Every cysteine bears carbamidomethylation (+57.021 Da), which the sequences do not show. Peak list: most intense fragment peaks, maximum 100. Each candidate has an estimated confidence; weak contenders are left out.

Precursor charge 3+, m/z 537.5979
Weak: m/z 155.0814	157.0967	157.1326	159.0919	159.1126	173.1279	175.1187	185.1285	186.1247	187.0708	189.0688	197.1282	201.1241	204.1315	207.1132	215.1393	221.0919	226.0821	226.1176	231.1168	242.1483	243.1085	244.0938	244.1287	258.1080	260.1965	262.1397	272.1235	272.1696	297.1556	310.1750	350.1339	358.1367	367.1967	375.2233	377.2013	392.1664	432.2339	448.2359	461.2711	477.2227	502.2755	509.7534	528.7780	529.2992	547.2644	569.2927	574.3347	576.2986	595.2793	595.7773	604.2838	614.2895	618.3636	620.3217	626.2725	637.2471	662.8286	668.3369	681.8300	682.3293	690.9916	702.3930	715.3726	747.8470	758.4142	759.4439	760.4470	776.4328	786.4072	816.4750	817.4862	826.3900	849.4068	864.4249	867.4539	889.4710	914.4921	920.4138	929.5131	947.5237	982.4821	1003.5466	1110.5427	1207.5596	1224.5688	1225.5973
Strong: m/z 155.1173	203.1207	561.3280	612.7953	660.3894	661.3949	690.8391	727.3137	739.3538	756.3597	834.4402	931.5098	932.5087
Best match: VMGVNQDKYDNSLK - 0.99
Mods: none
Calculated mass: 1609.7770 Da
Share of listed intensity explained: 33%
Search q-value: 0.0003
Neutral mass: 1609.772 Da
Termini: one end was not made by the enzyme
Ion assignments: a2 = 203.12 | b2 = 231.12 | y2 = 260.20 | int NQD = 358.14 | y4 = 461.27 | y9-NH3++ = 547.26 | y5 = 576.30 | y10-NH3++ = 604.28 | y10++ = 612.80 | y12-H2O++ = 681.83 | y12-NH3++ = 682.33 | y12++ = 690.84 | b7-NH3 = 727.31 | y6 = 739.35 | y13-NH3++ = 747.85 | y13++ = 756.36 | y7 = 867.45 | y8 = 982.48 | y9 = 1110.54 | y10-NH3 = 1207.56

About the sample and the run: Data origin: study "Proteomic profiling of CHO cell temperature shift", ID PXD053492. This sample is of Cricetulus griseus origin. The sample: strain: CHO-K1 (monoclonal antibody producing); material: cells; medium: SFM-II; treatment: temperature shift to 31 °C. The digest was prepared with trypsin. Acquisition details: instrument Orbitrap Eclipse, fragmentation HCD.